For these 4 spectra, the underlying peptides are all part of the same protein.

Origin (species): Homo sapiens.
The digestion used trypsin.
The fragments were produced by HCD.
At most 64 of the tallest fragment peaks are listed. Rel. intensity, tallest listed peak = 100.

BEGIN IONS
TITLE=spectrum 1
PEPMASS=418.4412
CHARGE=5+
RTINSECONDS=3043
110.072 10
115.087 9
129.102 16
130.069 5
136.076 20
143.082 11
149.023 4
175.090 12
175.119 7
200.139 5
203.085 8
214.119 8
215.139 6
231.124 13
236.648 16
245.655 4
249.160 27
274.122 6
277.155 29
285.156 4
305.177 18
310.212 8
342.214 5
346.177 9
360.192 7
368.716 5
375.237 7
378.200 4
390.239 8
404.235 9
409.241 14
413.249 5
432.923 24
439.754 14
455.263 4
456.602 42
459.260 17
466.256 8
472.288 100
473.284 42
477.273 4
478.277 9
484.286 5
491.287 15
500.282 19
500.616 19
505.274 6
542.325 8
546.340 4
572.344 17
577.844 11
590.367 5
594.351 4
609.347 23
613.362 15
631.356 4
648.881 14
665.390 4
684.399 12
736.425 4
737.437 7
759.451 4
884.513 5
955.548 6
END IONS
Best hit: YLLTVMAAAAKAFKHPSIR (almost certain)
Fragment assignments: 110.072 immonium H; 115.087 int(AA-CO); 136.076 immonium Y; 143.082 int(AA); 175.090 int(MA-CO); 175.119 y1; 200.139 int(AK); 203.085 int(MA); 214.119 int(AAA); 215.139 int(LT); 236.648 y4 2+; 249.160 a2; 274.122 int(MAA); 277.155 b2; 285.156 int(AAAA); 305.177 y5 2+; 342.214 int(AAAK); 375.237 y3; 390.239 b3; 409.241 y11 3+; 432.923 y12 3+; 455.263 y4-NH3; 456.602 y13 3+; 472.288 y4; 478.277 y8 2+; 491.287 b4; 500.282 y14 3+; 500.616 y14 3+ M+1; 542.325 y9 2+; 572.344 b5-H2O; 577.844 y10 2+; 609.347 y5; 613.362 y11 2+; 648.881 y12 2+; 684.399 y13 2+; 737.437 y6; 884.513 y7; 955.548 y8

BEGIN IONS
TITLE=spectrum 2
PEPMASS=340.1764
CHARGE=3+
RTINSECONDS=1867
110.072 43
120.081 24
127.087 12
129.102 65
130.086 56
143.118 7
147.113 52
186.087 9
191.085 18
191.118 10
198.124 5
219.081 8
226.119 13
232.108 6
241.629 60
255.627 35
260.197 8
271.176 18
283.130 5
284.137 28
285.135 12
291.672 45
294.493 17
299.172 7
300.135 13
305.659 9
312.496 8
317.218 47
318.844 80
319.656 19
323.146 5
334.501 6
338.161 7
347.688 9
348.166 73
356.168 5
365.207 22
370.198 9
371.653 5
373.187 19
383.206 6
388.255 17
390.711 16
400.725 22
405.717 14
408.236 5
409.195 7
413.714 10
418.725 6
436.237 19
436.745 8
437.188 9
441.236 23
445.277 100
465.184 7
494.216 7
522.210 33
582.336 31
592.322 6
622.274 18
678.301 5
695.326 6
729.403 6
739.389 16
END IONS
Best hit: M(ox)AAFHGAGLK (almost certain)
Fragment assignments: 110.072 immonium H; 120.081 immonium F; 129.102 y1-H2O; 130.086 y1-NH3; 147.113 y1; 186.087 int(GAG); 191.085 a2; 219.081 b2; 226.119 b3-CH4SO; 260.197 y2; 285.135 int(FH); 291.672 y6 2+; 299.172 int(GAGL); 317.218 y3; 318.844 parent-CH4SO 3+; 323.146 int(HGAG); 334.501 parent-NH3 3+; 365.207 y7 2+; 373.187 b4-CH4SO; 388.255 y4; 400.725 y8 2+; 437.188 b4; 445.277 y5; 582.336 y6; 695.326 b8-CH4SO; 729.403 y7

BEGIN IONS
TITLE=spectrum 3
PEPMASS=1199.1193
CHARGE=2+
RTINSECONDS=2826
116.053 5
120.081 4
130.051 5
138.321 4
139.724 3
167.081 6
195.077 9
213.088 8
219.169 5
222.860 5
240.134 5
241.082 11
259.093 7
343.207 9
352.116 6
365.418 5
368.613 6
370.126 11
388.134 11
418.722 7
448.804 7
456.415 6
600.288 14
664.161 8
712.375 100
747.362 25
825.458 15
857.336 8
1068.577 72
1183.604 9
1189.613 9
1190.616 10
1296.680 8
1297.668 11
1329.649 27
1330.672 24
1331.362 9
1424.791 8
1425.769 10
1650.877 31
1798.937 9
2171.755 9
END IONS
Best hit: EEEIVFPEKLN(deam)GSVLPGSGAPAR (almost certain)
Fragment assignments: 120.081 immonium F; 240.134 int(APA); 241.082 b2-H2O; 259.093 b2; 343.207 y3; 370.126 b3-H2O; 388.134 b3; 600.288 b5; 712.375 y8; 747.362 b6; 825.458 y9; 1068.577 y12; 1183.604 y13; 1190.616 parent-NH3 2+; 1296.680 y14; 1329.649 b11; 1424.791 y15; 1650.877 y17

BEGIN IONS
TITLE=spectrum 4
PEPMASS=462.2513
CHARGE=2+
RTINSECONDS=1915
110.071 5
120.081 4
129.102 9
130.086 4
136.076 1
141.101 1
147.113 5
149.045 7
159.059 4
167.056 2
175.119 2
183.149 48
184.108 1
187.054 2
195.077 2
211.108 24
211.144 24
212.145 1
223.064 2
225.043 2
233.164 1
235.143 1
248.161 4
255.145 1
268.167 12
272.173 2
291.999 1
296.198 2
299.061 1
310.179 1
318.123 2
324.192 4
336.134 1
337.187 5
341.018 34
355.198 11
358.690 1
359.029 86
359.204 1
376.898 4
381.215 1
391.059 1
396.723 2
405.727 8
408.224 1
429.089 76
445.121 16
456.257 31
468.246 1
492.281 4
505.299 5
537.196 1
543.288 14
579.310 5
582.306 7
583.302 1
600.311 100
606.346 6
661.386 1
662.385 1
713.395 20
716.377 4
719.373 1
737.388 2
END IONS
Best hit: (ac)-APLGSPSPR (almost certain)
Fragment assignments: 175.119 y1; 211.108 b2; 255.145 y2-NH3; 268.167 int(PLG); 272.173 y2; 296.198 a3; 324.192 b3; 355.198 int(PLGS); 359.204 y3; 381.215 b4; 396.723 y8-H2O 2+; 405.727 y8 2+; 456.257 y4; 468.246 b5; 543.288 y5; 600.311 y6; 713.395 y7

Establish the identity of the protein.
A disintegrin and metalloproteinase with thrombospondin motifs 4 (ADAMTS4, O75173).

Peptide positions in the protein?
EEEIVFPEKLNGSVLPGSGAPAR (58-80), APLGSPSPR (198-206), MAAFHGAGLK (230-239), YLLTVMAAAAKAFKHPSIR (241-259).

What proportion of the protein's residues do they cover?
Coverage 7% (61/837 residues).